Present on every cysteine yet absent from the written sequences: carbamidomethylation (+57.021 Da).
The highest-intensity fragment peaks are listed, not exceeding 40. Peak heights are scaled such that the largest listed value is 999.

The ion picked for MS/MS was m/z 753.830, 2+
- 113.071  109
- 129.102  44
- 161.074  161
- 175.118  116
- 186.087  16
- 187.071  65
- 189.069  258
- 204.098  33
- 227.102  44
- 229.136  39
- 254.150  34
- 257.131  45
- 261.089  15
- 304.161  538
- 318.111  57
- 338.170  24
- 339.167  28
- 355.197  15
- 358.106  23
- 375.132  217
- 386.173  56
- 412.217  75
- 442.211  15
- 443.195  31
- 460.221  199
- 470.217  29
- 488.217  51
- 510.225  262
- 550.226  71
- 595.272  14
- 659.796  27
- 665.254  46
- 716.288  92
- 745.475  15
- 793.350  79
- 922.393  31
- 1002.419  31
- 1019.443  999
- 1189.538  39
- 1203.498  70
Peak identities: 175.12 y(1) +R | 304.16 y(2) +E | 550.23 y(4) +MD | 665.25 y(5) +D | 793.35 y(6) +K | 922.39 y(7) +E | 1019.44 y(8) +P | 510.23 y(8)++ | 1189.54 y(10) +GI | 595.27 y(10)++ | 659.80 y(11)++ +E | 189.07 b(2) +GM | 318.11 b(3) +E | 375.13 b(4) +G | 488.22 b(5) +I | 1203.50 b(11) | 1002.42 y(8)-NH3 | 470.22 b(9)-H2O++ | 161.07 a(2) | 460.22 a(5) | 187.07 internal EG | 227.10 internal PE | 261.09 internal ME | 355.20 internal PEK | 716.29 internal PEKDMD
What it could be: {"GMEGIPEKDMDER": "secure, 99%"}
Elemental formula: C60H99N17O24S2 | Monoisotopic mass: 1505.6490 Da | Bond coverage: 10 of 12 | Protein's organism: Homo sapiens

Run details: Biological source: Homo sapiens. Conditions of this sample: strain: K562; treatment: none (nuclear proteome); extract: nuclear extract, FASP digest; method: label-free, UPS2 spike-in. Spectra were acquired by HCD fragmentation.